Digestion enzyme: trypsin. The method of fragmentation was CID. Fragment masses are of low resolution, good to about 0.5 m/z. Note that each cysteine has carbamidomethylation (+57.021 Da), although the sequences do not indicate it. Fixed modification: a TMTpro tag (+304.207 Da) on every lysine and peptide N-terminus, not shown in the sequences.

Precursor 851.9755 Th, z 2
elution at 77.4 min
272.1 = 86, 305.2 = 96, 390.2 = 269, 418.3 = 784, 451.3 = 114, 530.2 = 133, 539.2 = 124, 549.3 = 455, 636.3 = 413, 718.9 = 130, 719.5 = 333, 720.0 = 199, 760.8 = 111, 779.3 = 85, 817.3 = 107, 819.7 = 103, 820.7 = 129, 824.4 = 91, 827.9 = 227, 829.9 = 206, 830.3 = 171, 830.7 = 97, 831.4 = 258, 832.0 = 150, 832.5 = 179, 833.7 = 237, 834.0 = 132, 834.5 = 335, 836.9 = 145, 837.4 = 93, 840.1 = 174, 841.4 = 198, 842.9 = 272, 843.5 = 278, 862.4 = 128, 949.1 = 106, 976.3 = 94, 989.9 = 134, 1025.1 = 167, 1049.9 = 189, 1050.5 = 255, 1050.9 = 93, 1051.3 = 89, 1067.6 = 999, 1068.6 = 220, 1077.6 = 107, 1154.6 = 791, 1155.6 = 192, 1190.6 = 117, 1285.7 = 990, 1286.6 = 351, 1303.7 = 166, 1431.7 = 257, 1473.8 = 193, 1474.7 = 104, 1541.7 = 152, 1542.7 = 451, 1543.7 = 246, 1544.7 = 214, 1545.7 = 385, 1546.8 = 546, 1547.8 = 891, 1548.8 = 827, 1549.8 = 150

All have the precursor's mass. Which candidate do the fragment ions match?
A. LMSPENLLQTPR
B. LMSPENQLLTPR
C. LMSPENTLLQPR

LMSPENTLLQPR, candidate C. b and y ions matched: 11 for A, 11 for B and 14 for C.

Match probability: 99%
Assignments: {"y2": 272.1, "a1": 390.2, "b1": 418.3, "b2": 549.3, "b3": 636.3, "a5": 834.5, "y7": 841.4, "precursor-H2O^2": 842.9, "b5": 862.4, "b6": 976.3, "y9": 1067.6, "y9 isotope": 1068.6, "b7": 1077.6, "y10": 1154.6, "y10 isotope": 1155.6, "b8": 1190.6, "y11": 1285.7, "y11 isotope": 1286.6, "b9": 1303.7, "b10": 1431.7}